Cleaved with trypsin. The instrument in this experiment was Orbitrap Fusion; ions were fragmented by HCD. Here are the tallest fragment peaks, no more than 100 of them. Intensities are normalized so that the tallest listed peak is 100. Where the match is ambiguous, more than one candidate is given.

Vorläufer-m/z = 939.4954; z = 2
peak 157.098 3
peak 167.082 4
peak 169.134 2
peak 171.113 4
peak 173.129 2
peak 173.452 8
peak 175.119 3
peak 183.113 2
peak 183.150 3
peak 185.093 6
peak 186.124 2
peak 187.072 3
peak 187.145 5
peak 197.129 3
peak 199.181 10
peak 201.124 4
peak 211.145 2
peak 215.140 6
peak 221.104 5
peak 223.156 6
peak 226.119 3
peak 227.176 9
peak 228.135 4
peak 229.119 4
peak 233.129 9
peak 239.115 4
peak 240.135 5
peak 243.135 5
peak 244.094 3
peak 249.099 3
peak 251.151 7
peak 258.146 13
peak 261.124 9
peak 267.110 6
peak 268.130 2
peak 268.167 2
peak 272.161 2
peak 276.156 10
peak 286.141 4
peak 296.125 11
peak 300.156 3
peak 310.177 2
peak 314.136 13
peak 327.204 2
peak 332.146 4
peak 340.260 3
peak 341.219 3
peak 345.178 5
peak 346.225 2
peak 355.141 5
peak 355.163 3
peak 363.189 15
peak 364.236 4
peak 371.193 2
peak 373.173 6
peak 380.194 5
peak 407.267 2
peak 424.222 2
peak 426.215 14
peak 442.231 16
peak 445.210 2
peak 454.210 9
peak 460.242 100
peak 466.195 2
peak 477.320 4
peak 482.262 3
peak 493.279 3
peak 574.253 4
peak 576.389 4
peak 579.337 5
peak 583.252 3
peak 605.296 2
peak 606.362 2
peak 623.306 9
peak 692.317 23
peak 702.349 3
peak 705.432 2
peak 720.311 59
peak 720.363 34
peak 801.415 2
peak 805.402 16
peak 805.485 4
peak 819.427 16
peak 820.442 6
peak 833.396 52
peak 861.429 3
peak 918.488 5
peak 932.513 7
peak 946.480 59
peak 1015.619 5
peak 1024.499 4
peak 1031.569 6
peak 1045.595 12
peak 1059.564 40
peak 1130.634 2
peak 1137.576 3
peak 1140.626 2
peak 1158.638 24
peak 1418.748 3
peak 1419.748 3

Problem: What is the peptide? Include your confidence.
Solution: [Gln->pyro-Glu]-QWGVEHILIVPYPSEK
Probability: 99%
Alternative assignments: nothing close

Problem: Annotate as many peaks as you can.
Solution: 157.098 int(GV), 167.082 int(PS-H2O), 169.134 int(VP-CO), 185.093 int(PS), 197.129 int(VP), 199.181 int(IL-CO), 201.124 int(VE-CO), 223.156 int(HI-CO), 227.176 int(IL), 229.119 int(VE), 233.129 int(PY-CO), 239.115 int(EH-CO), 249.099 int(EH-H2O), 251.151 int(HI), 258.146 y2-H2O, 261.124 int(PY), 267.110 int(EH), 268.130 int(GVE-H2O), 276.156 y2, 286.141 int(GVE), 296.125 int(PSE-H2O), 314.136 int(PSE), 340.260 int(ILI), 345.178 y3-H2O, 355.141 b3, 363.189 y3, 364.236 int(HIL), 380.194 int(EHI), 426.215 a4, 442.231 y4-H2O, 445.210 int(PYPS), 454.210 b4, 460.242 y4, 477.320 int(HILI), 493.279 int(EHIL), 574.253 int(PYPSE), 583.252 b5, 605.296 y5-H2O, 623.306 y5, 692.317 a6, 702.349 y6-H2O, 720.311 b6, 720.363 y6, 801.415 y7-H2O, 805.402 a7, 819.427 y7, 833.396 b7, 918.488 a8, 932.513 y8, 946.480 b8, 1031.569 a9, 1045.595 y9, 1059.564 b9, 1130.634 a10, 1140.626 b10-H2O, 1158.638 b10, 1418.748 b12, 1419.748 b12 M+1

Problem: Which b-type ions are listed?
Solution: b3, b4, b5, b6, b7, b8, b9, b10 and b12.

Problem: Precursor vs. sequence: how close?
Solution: The error is +2.1 ppm, given a calculated m/z of 939.4934.